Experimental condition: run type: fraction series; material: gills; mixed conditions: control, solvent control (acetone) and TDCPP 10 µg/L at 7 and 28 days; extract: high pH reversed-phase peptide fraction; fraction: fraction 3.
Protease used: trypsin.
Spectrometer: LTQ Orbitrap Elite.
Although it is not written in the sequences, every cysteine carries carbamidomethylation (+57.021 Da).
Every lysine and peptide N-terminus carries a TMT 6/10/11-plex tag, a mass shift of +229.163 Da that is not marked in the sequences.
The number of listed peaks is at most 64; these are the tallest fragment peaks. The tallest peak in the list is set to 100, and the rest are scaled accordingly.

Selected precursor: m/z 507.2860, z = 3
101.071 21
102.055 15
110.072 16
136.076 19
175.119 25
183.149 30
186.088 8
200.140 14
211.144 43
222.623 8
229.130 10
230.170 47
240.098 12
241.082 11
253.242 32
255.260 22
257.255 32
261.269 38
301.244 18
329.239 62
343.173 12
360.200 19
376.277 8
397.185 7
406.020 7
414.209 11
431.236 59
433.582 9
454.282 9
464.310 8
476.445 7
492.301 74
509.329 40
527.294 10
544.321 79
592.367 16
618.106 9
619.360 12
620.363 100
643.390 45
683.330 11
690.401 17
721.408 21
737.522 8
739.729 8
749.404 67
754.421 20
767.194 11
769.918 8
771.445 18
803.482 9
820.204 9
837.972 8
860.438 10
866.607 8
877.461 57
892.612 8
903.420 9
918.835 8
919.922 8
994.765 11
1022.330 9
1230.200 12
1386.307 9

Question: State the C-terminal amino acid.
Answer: Arginine, R.

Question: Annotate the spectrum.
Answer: y1 +R = 175.119, y3 +NA = 360.200, y4 +A = 431.236, y5 +I = 544.321, y6 +V = 643.390, y7 +Q = 771.445, b1 +V = 329.239, b2 +Y = 492.301, b3 +Q = 620.363, b4 +E = 749.404, b5 +Q = 877.461, y2-17 = 229.130, y3-17 = 343.173, y4-17 = 414.209, y5-17 = 527.294, y7-17 = 754.421, b5-17 = 860.438, a1 = 301.244, a2 = 464.310, a3 = 592.367, a4 = 721.408, int AN = 186.088, immonium Q = 101.071, immonium E = 102.055, immonium Y = 136.076, whole tag = 230.170

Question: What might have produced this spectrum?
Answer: VYQEQVIANAR - 99%

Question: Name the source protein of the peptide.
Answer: Glycine hydroxymethyltransferase (MGAL_10B065489, A0A8B6D9L9), residues 97 to 107.